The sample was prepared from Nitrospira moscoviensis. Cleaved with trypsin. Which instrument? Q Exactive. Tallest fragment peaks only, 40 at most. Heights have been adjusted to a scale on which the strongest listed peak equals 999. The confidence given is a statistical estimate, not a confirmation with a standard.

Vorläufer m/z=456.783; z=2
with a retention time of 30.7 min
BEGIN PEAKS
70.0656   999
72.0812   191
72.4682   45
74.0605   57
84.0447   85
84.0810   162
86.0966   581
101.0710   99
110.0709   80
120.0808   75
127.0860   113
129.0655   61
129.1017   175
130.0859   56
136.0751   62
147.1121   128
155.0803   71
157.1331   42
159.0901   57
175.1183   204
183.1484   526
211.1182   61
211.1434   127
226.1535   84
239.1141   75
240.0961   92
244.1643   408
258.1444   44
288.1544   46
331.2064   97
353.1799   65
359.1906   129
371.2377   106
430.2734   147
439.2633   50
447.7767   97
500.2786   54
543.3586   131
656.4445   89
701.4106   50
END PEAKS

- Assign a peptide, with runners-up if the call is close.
  QQIIVGVR [0.99]

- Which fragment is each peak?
  72.0812 (imm. V) | 84.0447 (imm. Q-17) | 86.0966 (imm. L/I) | 101.0710 (a1) | 175.1183 (y1) | 239.1141 (b2-18) | 240.0961 (b2-17) | 331.2064 (y3) | 353.1799 (b3-17) | 430.2734 (y4) | 447.7767 (p-18^2) | 543.3586 (y5) | 656.4445 (y6)

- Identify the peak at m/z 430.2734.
  At m/z 430.2734 the ion is y4, which denotes the last 4 residues (VGVR), charge 1+.

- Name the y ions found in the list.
  y1, y3, y4, y5 and y6.

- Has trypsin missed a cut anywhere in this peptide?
  No missed cleavages.

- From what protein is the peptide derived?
  Putative Outer membrane efflux protein (NITMOv2_3577, A0A0K2GGL0), residues 425 to 432.